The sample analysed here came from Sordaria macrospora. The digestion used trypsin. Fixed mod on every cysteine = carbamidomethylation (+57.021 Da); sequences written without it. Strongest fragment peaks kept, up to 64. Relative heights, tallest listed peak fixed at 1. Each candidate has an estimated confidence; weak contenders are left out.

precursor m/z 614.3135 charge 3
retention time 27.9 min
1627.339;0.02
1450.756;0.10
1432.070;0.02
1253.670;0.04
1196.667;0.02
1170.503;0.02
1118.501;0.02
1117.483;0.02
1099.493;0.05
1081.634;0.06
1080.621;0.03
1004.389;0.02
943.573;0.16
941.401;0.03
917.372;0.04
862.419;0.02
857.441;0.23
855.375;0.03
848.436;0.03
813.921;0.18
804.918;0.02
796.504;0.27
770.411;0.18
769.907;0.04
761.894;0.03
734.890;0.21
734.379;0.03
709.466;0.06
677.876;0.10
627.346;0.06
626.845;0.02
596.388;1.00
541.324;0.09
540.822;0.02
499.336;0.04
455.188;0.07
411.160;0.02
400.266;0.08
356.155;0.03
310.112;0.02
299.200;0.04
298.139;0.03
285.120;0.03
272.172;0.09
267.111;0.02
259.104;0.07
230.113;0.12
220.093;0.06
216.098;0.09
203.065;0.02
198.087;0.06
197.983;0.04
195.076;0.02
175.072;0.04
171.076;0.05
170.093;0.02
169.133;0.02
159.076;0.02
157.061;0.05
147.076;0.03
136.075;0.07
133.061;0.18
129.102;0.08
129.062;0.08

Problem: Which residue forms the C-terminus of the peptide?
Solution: Arginine (R)

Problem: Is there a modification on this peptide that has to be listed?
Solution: No, nothing to report.

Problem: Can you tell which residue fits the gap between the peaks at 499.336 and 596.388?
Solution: Between the peaks lies a gap of 97.052, matching proline (P), for which the residue mass is 97.053.

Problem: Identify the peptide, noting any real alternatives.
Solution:
- GASSANTGDHFSIPVKPR, high, 99%

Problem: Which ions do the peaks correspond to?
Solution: 147.076 int SS-CO | 157.061 int SS-H2O | 159.076 int AS | 175.072 int SS | 198.087 b3-H2O | 216.098 b3 | 272.172 y2 | 285.120 b4-H2O | 310.112 int GDH | 356.155 b5-H2O | 400.266 y3 | 411.160 int TGDH | 499.336 y4 | 540.822 y9++ | 596.388 y5 | 626.845 y11++ | 709.466 y6 | 769.907 y14++ | 796.504 y7 | 804.918 y15-NH3++ | 848.436 y16-NH3++ | 943.573 y8 | 1080.621 y9 | 1450.756 y13-NH3

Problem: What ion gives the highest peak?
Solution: m/z 596.388 represents y5, namely the last 5 residues (PVKPR), charge 1+.

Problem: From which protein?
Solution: D-arabinitol 2-dehydrogenase (SMACR_06320, A0A8S8ZYX7), residues 64 to 81.